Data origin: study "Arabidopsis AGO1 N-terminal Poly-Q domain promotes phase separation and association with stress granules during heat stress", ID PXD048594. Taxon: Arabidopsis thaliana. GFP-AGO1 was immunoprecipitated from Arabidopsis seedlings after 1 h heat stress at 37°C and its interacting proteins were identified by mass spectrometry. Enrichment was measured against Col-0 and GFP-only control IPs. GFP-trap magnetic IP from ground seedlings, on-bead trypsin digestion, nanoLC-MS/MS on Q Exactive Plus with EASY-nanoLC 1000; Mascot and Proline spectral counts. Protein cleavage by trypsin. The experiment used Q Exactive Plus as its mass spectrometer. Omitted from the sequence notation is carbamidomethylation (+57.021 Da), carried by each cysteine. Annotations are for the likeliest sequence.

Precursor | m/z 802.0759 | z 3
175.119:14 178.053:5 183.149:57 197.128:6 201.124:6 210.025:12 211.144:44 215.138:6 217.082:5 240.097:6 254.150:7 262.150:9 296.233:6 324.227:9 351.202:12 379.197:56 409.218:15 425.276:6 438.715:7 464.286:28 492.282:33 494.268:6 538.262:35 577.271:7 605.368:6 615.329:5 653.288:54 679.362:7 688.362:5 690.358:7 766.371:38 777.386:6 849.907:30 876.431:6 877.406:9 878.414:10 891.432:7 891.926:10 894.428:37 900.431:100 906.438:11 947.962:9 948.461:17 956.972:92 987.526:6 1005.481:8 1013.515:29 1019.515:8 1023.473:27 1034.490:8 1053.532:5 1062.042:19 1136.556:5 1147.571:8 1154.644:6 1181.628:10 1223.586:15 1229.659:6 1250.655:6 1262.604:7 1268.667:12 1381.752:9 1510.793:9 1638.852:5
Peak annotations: y1 +R at 175.119, y2 +S at 262.150, y3 +F at 409.218, y4 +E at 538.262, y5 +D at 653.288, y6 +L at 766.371, y7 +Q at 894.428, y8 +E at 1023.473, y9 +L at 1136.556, y10 +S at 1223.586, y14++ at 849.907, y15++ +T at 900.431, y16++ +I at 956.972, y17++ +L at 1013.515, y18++ +P at 1062.042, b4 at 379.197, b5 +L at 492.282, b6 +I at 605.368, b11 at 1181.628, b12 +S at 1268.667, b13 +L at 1381.752, b14 +E at 1510.793, b15 +Q at 1638.852, y7-NH3 at 877.406, y7-H2O++ at 438.715, y15-H2O++ at 891.432, y16-H2O++ at 947.962, y16-NH3++ at 948.461, y18-NH3++ at 1053.532, b12-H2O at 1250.655, a3 at 254.150, a4 at 351.202, a5 at 464.286, int. IP-CO at 183.149, int. IT-H2O at 197.128, int. SL at 201.124, int. IP at 211.144, int. IT at 215.138, int. IPL at 324.227, int. PLIT at 425.276, y15-H2O++ M+1 at 891.926
Call: [-17.0265]-QGIPLITGRFDSLEQLDEFSR (prob. 99%)
Modified residues: cyclisation to pyroglutamate on the N-terminus
Formula: C107H166N28O35
Calculated mass: 2403.2070 Da
Precursor error: -0.5 ppm
Matched intensity: 85%
Cleavages seen: 15 of 20
Measured neutral mass: 2403.206 Da